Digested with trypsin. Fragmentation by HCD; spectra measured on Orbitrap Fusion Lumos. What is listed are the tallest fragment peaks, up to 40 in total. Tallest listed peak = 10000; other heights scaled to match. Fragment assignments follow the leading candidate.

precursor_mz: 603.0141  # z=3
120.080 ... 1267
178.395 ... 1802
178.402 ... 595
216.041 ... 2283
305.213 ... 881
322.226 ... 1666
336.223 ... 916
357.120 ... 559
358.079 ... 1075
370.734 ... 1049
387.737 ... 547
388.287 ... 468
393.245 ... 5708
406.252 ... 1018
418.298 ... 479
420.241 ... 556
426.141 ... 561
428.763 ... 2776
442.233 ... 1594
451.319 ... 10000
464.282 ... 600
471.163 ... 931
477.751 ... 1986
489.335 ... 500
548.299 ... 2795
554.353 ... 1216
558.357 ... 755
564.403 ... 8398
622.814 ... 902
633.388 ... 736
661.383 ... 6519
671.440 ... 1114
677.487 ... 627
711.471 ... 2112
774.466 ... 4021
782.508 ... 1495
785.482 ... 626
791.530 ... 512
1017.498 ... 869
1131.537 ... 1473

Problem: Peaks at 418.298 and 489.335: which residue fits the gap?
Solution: The spacing of 71.037 matches alanine (A), whose residue mass is 71.037.

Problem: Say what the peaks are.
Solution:
- y(1)+, 451.319
- y(2)+, 564.403
- y(3)+, 711.471
- y(4)+, 782.508
- b(1)+, 418.298
- b(2)+, 489.335
- b(3)-H3PO4+, 558.357
- b(4)-H3PO4+, 671.440
- b(5)-H3PO4+, 785.482
- imm. F, 120.080
- whole tag, 305.213

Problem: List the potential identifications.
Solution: [+304.2071]-LAS[+79.9663]LNAAAFLK[+304.2071]
Est. probability: 0.90

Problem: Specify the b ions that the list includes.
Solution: b1 and b2.

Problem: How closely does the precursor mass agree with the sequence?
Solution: Theoretical m/z 603.0173; mass error -5.4 ppm.